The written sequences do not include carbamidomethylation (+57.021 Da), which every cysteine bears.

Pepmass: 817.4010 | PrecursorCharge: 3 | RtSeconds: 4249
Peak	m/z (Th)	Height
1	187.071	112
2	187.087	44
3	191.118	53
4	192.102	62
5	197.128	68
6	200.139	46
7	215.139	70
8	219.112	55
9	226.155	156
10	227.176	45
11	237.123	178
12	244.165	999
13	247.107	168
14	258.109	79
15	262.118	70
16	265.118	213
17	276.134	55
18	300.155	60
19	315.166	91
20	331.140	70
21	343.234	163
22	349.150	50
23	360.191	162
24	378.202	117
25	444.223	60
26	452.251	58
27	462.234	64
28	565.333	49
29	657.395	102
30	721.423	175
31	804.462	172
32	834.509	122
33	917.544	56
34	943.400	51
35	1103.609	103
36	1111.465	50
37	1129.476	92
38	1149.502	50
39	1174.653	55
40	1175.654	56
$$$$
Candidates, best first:
1) YTLYGNCAWFAGELFNSLVPK	0.99
Precursor error: +1.4 ppm
Bonds covered: 11 of 20
Protein: Extracellular protein (VSAL_II0252, B6EQM9)
Taxon: Aliivibrio salmonicida
Observed mass: 2449.181 Da
Order taken from the database: Y1-T2, Y4-A8, G12-E13, N16-L18, P20-K21
Peak labels: 244.165: y2, 265.118: b2, 237.123: a2, 804.462: y7, 247.107: b2-H2O, 343.234: y3, 360.191: b3-H2O, 226.155: y2-H2O, 378.202: b3, 187.071: internal GE, 1103.609: y10, 657.395: y6, 1129.476: b9, 315.166: internal NSL, 258.109: internal AGE, 262.118: internal FN, 331.140: internal FNS-H2O, 215.139: internal TL, 197.128: internal VP, 462.234: internal LFNS, 300.155: internal GEL, 917.544: y8, 1175.654: y11 M+1, 219.112: internal FA, 276.134: internal FAG, 1174.653: y11, 191.118: internal FA-CO, 943.400: b8, 1111.465: b9-H2O, 349.150: internal FNS

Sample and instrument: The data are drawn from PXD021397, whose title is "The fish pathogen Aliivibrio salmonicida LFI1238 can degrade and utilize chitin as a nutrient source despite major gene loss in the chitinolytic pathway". The sample derives from Aliivibrio salmonicida LFI1238. Sample details: strain: LFI1238; medium: minimal medium with 1% beta-chitin as sole carbon source; time: mid-exponential phase. Digestion enzyme: trypsin. Precursors were fragmented using HCD; instrument: Q Exactive.